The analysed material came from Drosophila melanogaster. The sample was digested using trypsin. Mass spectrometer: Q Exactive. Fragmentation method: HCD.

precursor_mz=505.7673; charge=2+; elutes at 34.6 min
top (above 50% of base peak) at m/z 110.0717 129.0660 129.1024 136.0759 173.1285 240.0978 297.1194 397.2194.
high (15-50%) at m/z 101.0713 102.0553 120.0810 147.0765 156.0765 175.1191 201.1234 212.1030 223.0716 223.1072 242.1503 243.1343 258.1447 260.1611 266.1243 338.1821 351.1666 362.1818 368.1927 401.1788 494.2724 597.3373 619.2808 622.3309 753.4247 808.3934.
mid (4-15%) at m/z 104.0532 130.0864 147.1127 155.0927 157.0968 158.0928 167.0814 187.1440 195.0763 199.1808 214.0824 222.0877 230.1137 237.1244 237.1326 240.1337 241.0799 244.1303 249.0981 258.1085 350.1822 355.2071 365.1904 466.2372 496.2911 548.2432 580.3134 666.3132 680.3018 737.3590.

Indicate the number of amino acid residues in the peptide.
It has 9 residues.

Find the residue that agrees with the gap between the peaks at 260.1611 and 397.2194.
Between the peaks lies a gap of 137.0583, matching histidine (H), for which the residue mass is 137.0589.

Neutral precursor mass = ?
Neutral mass: 1009.520 Da; formula: (m/z − 1.00728) × 2.

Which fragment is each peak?
260.16 y(2) +QL; 397.22 y(3) +H; 496.29 y(4) +V; 597.34 y(5) +T; 753.42 y(7) +GV; 258.11 b(2) +EQ; 242.15 y(2)-H2O; 243.13 y(2)-NH3; 240.13 y(4)-NH3++; 580.31 y(5)-NH3; 240.10 b(2)-H2O; 241.08 b(2)-NH3; 297.12 b(3)-H2O; 102.06 a(1); 230.11 a(2); 258.14 int(GVT); 338.18 int(TVH); 101.07 Imm-Q; 110.07 Imm-H

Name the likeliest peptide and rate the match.
EQGVTVHQL [0.99]

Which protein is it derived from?
Pre-mRNA-splicing factor 38 (CG1622, Q8MR43), residues 216 to 224; the same sequence is also encoded elsewhere (other genes: 2).

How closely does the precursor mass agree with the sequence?
The calculated m/z comes out at 505.7669, for an error of +0.8 ppm.